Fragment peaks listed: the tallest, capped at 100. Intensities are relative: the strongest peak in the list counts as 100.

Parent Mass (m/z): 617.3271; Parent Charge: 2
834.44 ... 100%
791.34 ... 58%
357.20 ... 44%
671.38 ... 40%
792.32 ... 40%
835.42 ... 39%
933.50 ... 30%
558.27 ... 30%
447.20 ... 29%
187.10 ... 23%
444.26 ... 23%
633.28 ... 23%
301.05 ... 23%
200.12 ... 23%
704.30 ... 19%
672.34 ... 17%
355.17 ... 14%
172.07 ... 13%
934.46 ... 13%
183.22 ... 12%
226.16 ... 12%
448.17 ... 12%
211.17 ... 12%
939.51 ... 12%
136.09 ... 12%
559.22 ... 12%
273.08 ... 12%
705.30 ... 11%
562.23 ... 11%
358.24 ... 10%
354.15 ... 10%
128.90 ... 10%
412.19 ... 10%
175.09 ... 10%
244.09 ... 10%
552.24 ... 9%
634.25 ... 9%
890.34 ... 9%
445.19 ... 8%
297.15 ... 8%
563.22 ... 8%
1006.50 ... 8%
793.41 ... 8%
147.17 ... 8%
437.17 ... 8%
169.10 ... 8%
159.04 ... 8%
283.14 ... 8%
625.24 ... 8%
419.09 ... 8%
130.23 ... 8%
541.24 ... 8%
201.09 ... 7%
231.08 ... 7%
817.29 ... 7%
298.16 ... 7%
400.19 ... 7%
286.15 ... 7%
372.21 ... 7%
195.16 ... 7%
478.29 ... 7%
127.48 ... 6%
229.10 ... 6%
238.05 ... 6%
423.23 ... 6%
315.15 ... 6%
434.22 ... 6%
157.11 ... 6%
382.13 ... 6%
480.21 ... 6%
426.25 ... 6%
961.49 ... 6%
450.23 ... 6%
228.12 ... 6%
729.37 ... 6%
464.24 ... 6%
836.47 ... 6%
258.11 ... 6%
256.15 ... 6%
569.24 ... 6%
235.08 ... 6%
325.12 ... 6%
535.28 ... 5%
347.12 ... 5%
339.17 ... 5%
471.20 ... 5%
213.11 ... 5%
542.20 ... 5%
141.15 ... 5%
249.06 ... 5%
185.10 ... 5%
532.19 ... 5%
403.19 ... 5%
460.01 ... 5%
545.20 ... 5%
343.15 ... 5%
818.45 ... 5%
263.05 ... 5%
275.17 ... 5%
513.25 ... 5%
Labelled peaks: 147.17 y1; 357.20 y3; 444.26 y4; 558.27 y5; 671.38 y6; 834.44 y7; 933.50 y8; 172.07 b3; 301.05 b4; 400.19 b5; 339.17 y3-H2O; 426.25 y4-H2O; 541.24 y5-NH3; 283.14 b4-H2O; 382.13 b5-H2O; 545.20 b6-H2O; 273.08 a4; 372.21 a5; 136.09 imm(Y); 358.24 y3 13C; 445.19 y4 13C; 559.22 y5 13C; 672.34 y6 13C; 835.42 y7 13C; 934.46 y8 13C
Suggested sequence: GGGEVYLNSPIK
Confidence: 99%
Lower-ranked matches: none close
Calculated mass: 1232.6401 Da
Intensity explained: 41%
Protein's organism: Trichodesmium erythraeum
Order not fixed by the main ion series: P10-I11

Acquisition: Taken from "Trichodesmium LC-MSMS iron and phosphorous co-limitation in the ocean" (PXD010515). Sample source (organism): Trichodesmium erythraeum IMS101. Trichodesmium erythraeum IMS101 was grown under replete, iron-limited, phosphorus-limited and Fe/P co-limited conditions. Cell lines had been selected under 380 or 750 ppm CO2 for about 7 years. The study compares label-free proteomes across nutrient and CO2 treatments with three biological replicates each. Recorded for this sample: strain: IMS101. Protein cleavage by trypsin. These spectra were measured on Orbitrap Fusion. The fragment scans are low resolution (about ±0.5 m/z).